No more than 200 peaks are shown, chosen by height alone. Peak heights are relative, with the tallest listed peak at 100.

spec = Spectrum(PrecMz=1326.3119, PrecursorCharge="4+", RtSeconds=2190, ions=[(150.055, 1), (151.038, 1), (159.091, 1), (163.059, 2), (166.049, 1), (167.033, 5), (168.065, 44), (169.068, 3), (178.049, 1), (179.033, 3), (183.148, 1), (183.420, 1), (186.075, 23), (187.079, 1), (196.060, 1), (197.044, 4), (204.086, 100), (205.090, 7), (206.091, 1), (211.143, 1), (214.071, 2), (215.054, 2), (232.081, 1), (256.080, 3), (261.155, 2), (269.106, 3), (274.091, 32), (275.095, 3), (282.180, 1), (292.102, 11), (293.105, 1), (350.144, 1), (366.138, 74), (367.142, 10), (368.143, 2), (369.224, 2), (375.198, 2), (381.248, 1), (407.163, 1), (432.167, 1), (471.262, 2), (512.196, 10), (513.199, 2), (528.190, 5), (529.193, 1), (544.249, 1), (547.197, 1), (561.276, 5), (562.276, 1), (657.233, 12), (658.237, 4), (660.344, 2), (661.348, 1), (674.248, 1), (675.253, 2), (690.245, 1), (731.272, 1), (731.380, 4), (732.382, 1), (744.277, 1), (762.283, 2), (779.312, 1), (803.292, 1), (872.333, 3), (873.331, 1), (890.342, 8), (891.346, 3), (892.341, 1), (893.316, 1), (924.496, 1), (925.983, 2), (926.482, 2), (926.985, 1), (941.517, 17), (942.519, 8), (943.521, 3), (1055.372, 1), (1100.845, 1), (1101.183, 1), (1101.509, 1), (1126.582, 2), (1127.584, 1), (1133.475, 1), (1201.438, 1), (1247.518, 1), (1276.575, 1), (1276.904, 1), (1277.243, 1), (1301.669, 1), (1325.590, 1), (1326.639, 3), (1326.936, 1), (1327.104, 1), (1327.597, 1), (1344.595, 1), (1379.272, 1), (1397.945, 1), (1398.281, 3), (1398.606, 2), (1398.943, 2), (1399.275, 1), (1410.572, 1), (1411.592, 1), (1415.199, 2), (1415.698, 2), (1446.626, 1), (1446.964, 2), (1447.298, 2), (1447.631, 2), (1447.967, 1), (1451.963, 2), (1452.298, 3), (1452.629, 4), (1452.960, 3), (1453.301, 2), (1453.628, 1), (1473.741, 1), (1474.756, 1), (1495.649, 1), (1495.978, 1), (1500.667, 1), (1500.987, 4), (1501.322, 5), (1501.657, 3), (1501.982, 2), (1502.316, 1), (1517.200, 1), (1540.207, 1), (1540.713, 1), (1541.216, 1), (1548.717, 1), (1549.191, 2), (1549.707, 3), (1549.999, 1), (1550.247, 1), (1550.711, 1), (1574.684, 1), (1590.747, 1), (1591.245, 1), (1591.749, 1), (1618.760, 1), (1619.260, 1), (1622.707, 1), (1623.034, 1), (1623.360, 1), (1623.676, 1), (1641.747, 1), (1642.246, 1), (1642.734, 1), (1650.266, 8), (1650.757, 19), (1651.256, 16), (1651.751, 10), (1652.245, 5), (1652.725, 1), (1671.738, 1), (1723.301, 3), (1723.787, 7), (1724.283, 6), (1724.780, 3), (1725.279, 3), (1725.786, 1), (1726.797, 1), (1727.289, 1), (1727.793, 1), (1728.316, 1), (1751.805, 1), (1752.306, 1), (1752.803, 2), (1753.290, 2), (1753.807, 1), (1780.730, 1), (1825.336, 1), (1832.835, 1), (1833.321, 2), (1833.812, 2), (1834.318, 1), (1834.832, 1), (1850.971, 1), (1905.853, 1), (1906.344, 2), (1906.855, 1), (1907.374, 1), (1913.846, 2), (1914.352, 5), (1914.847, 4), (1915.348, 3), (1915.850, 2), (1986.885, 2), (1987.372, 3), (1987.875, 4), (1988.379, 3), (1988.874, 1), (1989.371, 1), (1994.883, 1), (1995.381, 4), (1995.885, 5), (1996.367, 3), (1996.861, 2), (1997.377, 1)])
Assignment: MHYDQSQPPYYNVTAM(+15.99)NVPIAVWNGGK carrying about 2206 Da of N-glycan of unsettled composition
Confidence: good, 90%
Next best: none in contention
What each peak is:
204.086 HexNAc oxonium
366.138 HexHexNAc oxonium
168.065 HexNAc-2H2O oxonium
274.091 NeuAc-H2O oxonium
186.075 HexNAc-H2O oxonium
1650.757 Y1^2+i
941.517 y9
1651.256 Y1^2+2i
657.233 HexHexNAcNeuAc oxonium
292.102 NeuAc oxonium
367.142 HexHexNAc oxonium+i
512.196 HexHexNAcFuc oxonium
1651.751 Y1^2+3i
942.519 y9+i
1650.266 Y1^2
890.342 b7
205.090 HexNAc oxonium+i
561.276 y5
528.190 Hex2HexNAc oxonium
1914.352 Y4^2+i
1995.885 Y5^2+2i
1914.847 Y4^2+2i
1995.381 Y5^2+i
731.380 y7
658.237 HexHexNAcNeuAc oxonium+i
1915.348 Y4^2+3i
891.346 b7+i
269.106 b2
275.095 NeuAc-H2O oxonium+i
872.333 b7-H2O
169.068 HexNAc-2H2O oxonium+i
943.521 y9+2i
375.198 y4
660.344 y6
675.253 b5
1833.321 Y3^2+i
471.262 y9^2
1833.812 Y3^2+2i
513.199 HexHexNAcFuc oxonium+i
261.155 y3
1913.846 Y4^2
762.283 b6
368.143 HexHexNAc oxonium+2i
282.180 PIA internal
562.276 y5+i
1410.572 b11
1548.717 Y0^2
1473.741 y14
873.331 b7-H2O+i
1832.835 Y3^2
187.079 HexNAc-H2O oxonium+i
547.197 b4
1994.883 Y5^2
432.167 b3
381.248 VPIA internal
293.105 NeuAc oxonium+i
183.148 PI-CO internal
529.193 Hex2HexNAc oxonium+i
732.382 y7+i
1834.318 Y3^2+3i
206.091 HexNAc oxonium+2i
1474.756 y14+i
211.143 PI internal
661.348 y6+i

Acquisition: The proteins were cleaved with trypsin. Fragmentation technique: HCD.